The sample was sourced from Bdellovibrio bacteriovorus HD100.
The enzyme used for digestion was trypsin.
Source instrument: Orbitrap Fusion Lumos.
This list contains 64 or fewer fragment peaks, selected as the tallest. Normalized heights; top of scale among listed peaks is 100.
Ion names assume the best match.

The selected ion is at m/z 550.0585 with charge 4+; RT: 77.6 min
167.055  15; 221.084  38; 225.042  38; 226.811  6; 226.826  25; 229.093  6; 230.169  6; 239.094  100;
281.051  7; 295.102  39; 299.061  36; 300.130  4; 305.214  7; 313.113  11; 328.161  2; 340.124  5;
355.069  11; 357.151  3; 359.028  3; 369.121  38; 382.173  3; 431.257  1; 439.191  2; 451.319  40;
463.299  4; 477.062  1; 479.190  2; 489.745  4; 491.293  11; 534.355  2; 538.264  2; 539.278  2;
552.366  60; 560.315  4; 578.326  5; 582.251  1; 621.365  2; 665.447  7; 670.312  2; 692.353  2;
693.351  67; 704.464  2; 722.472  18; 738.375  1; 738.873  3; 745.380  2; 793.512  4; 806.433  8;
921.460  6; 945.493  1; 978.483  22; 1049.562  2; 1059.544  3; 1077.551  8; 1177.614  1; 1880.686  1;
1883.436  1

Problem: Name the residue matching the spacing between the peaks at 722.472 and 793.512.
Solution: Observed 71.040, residue mass 71.037, matched to alanine (A).

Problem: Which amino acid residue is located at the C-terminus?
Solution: Lysine, written K.

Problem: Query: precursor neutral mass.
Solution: Subtract 1.00728 from the m/z and multiply the result by 4: 2196.205 Da.

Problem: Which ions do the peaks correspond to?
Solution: [(451.319, "y1"), (552.366, "y2"), (665.447, "y3"), (722.472, "y4"), (793.512, "y5"), (491.293, "b1"), (578.326, "b2"), (693.351, "b3"), (806.433, "b4"), (921.460, "b5"), (978.483, "b6"), (1077.551, "b7"), (534.355, "y2-H2O"), (704.464, "y4-H2O"), (560.315, "b2-H2O"), (1059.544, "b7-H2O"), (463.299, "a1"), (1049.562, "a7"), (300.130, "internal NNA"), (328.161, "internal VNN"), (357.151, "internal NNAG"), (305.214, "cleaved tag")]

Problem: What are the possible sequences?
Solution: (tmtpro)-WSDIDGVVNNAGITK(tmtpro)
Confidence: secure, 99%

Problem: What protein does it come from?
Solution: 3-oxoacyl-[acyl-carrier-protein] reductase (B9G79_09045, A0A1Z3N8A1), residues 82 to 96.

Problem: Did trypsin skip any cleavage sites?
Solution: There are none.

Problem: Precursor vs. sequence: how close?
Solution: Error +0.6 ppm vs. calculated m/z 550.0582.

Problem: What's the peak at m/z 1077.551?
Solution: What appears at m/z 1077.551 is b7, namely the first 7 residues (WSDIDGV), charge 1+.